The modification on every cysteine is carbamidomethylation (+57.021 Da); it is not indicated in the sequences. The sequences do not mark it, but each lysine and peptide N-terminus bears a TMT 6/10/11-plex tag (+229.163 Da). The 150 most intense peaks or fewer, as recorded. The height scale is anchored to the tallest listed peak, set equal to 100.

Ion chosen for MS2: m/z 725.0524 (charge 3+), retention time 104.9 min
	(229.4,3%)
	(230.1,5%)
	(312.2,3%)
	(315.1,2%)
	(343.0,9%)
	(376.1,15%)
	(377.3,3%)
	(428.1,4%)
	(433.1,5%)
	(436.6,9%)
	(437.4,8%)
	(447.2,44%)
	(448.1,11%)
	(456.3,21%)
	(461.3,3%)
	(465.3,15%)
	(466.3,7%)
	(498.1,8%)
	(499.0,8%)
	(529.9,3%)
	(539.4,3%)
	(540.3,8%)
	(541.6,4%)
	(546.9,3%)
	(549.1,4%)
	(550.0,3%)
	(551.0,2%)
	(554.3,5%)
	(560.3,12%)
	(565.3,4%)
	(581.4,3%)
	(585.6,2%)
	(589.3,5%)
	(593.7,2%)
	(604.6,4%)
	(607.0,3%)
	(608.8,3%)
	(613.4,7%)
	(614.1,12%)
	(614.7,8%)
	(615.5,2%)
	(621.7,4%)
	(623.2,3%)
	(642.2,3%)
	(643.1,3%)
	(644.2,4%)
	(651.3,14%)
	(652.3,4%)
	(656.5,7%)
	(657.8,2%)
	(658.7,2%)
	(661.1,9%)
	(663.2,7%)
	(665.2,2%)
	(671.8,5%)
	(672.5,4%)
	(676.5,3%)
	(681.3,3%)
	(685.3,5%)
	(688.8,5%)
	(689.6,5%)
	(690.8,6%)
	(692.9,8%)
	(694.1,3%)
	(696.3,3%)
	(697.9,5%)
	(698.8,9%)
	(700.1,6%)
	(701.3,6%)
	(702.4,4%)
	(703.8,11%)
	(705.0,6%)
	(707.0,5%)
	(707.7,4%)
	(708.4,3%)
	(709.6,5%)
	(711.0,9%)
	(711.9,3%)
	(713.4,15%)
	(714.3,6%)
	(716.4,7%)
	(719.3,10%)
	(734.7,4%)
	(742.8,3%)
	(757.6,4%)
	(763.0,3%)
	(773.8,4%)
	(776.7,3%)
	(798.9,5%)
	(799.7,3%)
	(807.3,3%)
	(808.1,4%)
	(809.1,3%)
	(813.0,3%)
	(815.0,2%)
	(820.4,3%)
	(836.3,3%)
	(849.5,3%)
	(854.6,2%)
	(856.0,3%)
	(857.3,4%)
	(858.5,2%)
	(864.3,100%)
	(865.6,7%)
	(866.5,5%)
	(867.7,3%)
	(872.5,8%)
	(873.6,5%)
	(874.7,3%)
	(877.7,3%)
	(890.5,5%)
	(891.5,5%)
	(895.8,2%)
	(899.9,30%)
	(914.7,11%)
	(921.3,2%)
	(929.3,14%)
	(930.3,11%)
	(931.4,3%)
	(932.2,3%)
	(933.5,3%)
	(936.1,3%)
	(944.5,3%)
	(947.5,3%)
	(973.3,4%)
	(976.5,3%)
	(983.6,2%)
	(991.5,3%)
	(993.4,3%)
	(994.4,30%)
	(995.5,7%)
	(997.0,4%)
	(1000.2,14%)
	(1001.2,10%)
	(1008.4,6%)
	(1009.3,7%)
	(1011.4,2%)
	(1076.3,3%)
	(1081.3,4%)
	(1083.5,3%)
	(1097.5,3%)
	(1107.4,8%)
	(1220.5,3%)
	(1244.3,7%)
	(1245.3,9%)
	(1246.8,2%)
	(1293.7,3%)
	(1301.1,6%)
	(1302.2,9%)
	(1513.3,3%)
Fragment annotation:
* 376.1 = y1
* 447.2 = y2
* 560.3 = y3
* 872.5 = y6
* 436.6 = y6(2+)
* 929.3 = y7
* 465.3 = y7(2+)
* 698.8 = y11(2+)
* 1097.5 = b8
* 651.3 = b10(2+)
* 864.3 = b14(2+)
* 899.9 = b15(2+)
* 719.3 = prec-H2O(3+)
* 377.3 = y1 M+1
* 448.1 = y2 M+1
* 873.6 = y6 M+1
Putative peptide: AQYDAAM(ox)TFGPSQIAK (confidence 0.99)
Modified residues: oxidation on M7; Calculated mass: 2172.1291 Da; Mass error: +2.9 ppm; Intensity explained: 31%; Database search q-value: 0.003; Observed mass: 2172.135 Da

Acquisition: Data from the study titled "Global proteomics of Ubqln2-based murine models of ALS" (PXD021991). Species in the dataset: Homo sapiens and Mus musculus. Sample details: material: hippocampus; tmt channels: Ubqln2 knockout and wild type littermates mixed; method: TMT10-plex SPS-MS3, Orbitrap Fusion; fraction: 10. Proteins were digested with trypsin. The experiment used CID for fragmentation. Fragment tolerance: 0.5 m/z.